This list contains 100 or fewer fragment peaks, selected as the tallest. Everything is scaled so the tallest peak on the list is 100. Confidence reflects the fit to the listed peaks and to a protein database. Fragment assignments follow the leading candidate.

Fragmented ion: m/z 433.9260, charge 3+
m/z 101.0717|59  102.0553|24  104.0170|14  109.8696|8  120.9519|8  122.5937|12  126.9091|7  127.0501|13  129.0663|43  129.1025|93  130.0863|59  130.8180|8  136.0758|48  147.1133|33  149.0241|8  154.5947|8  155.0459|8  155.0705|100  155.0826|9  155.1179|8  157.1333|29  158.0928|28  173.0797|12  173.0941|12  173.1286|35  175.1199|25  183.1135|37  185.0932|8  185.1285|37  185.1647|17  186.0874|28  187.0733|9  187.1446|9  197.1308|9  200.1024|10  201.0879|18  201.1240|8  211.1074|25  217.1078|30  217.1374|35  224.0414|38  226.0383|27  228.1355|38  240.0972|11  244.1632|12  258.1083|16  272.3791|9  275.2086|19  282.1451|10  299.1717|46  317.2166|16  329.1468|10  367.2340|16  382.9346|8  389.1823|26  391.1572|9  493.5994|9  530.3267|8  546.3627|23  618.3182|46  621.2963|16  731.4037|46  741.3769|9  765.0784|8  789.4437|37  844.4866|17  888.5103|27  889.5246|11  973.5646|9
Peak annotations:
147.11 y1
275.21 y2
546.36 y5
789.44 y7
888.51 y8
228.14 b2
299.17 b3
129.10 y1-H2O
130.09 y1-NH3
211.11 b2-NH3
282.15 b3-NH3
102.06 E immonium
Candidate peptides:
  LNALVNEISAKK	0.99
Formula: C57H102N16O18
Precursor error: +0.3 ppm
Share of listed intensity explained: 28%
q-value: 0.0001
Protein: tRNA-2-methylthio-N(6)-dimethylallyladenosine synthase (miaB, O31778)
Position in protein: 427-438
Precursor neutral mass: 1298.756 Da
Order taken from the database: L1-N2, N6-E7, I8-A10

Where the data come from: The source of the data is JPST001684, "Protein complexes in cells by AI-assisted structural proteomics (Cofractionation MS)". Origin (species): Bacillus subtilis subsp. subtilis str. 168. Sample conditions: strain: 168. The peptides result from digestion with trypsin. The spectra were recorded on Q Exactive.